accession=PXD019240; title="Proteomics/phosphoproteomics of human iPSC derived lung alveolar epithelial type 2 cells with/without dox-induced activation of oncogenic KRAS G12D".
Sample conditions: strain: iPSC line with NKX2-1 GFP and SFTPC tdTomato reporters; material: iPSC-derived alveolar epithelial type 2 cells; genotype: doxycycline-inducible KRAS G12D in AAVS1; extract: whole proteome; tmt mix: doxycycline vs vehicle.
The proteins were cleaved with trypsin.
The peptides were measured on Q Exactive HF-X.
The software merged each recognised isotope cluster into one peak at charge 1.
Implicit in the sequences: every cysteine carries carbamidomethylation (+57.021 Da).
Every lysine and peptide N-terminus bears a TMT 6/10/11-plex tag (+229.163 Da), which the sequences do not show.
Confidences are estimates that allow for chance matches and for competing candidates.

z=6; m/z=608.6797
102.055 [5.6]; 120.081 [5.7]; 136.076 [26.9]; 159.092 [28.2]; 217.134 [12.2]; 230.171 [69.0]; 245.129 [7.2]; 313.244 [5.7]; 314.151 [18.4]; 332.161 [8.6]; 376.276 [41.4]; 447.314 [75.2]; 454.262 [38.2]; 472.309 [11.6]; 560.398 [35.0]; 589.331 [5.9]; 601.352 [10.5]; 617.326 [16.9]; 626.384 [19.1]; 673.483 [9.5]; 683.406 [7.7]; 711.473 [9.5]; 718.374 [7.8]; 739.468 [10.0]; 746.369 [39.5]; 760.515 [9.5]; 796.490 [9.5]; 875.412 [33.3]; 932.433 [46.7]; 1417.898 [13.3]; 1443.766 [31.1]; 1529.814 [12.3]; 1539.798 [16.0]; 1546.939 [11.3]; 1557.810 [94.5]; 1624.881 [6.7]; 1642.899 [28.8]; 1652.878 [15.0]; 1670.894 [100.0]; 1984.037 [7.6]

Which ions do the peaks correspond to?
376.276 -> y1 | 447.314 -> y2 | 560.398 -> y3 | 673.483 -> y4 | 760.515 -> y5 | 1417.898 -> y8 | 1546.939 -> y9 | 454.262 -> b2 | 617.326 -> b3 | 746.369 -> b4 | 875.412 -> b5 | 932.433 -> b6 | 1443.766 -> b9 | 1557.810 -> b10 | 1670.894 -> b11 | 1539.798 -> b10-H2O | 1652.878 -> b11-H2O | 1984.037 -> b14-H2O | 589.331 -> a3 | 718.374 -> a4 | 1529.814 -> a10 | 1642.899 -> a11 | 217.134 -> PF-CO internal | 245.129 -> PF internal | 314.151 -> PFS-H2O internal | 332.161 -> PFS internal | 472.309 -> KN internal | 601.352 -> ENK internal | 626.384 -> PGKN internal | 739.468 -> PGKNL internal | 102.055 -> Imm-E | 120.081 -> Imm-F | 136.076 -> Imm-Y | 159.092 -> Imm-W | 230.171 -> intact tag

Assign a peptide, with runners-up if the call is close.
SHYEEGPGKNLPFSVENKWSLLAK - firm

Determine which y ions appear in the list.
y1, y2, y3, y4, y5, y8 and y9.

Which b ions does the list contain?
b2, b3, b4, b5, b6, b9, b10 and b11.

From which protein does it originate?
Cytochrome c oxidase subunit 7C, mitochondrial (COX7C, P15954), residues 17 to 40.

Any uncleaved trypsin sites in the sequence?
The sequence shows 2: after K9 and K18.